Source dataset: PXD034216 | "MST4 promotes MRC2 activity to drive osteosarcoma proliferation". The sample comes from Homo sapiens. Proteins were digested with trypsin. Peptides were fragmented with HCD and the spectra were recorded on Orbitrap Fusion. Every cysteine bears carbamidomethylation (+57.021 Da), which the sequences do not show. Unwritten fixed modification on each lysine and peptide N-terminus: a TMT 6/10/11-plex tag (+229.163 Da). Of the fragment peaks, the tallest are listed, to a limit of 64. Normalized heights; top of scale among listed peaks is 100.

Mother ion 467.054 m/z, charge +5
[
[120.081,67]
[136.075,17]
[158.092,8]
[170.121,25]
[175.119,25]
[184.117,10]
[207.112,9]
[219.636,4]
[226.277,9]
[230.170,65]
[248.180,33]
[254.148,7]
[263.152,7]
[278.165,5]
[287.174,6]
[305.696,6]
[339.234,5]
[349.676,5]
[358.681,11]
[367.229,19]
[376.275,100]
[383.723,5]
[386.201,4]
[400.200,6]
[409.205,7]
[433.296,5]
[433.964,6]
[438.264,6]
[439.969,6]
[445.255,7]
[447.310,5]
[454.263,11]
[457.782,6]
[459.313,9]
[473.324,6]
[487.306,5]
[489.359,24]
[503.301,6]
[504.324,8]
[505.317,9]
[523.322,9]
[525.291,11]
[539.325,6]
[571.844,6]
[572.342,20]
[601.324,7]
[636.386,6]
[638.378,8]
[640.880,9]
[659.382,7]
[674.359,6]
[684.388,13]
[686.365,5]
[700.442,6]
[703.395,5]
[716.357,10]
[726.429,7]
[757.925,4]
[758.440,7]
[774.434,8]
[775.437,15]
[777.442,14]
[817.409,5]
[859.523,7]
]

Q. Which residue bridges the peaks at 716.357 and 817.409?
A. The residue mass of threonine (T) is 101.048, which matches the gap of 101.052.

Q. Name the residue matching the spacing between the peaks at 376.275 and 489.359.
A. Observed 113.084, residue mass 113.084, matched to leucine or isoleucine (L/I).

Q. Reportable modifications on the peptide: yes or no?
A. Modifications to report: none.

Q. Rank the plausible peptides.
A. HSFDTFSHQRPCLLK (0.99)

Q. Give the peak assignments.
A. Imm-F 120.08 | b1(2+) 184.12 | cleaved tag 230.17 | a1 339.23 | b4-H2O(2+) 349.68 | b4(2+) 358.68 | b1 367.23 | y1 376.28 | b5-H2O(2+) 400.20 | b5(2+) 409.21 | b2 454.26 | y2 489.36 | y7(2+) 572.34 | b3 601.32 | y8(2+) 640.88 | y9(2+) 684.39 | b4 716.36 | y10(2+) 757.93 | b5 817.41 | y5 859.52

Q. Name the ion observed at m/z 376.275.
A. Ion: y1. m/z: 376.275. Corresponds to the last residue (K), charge 1+.

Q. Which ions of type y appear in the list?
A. y1, y2, y5, y7, y8, y9 and y10.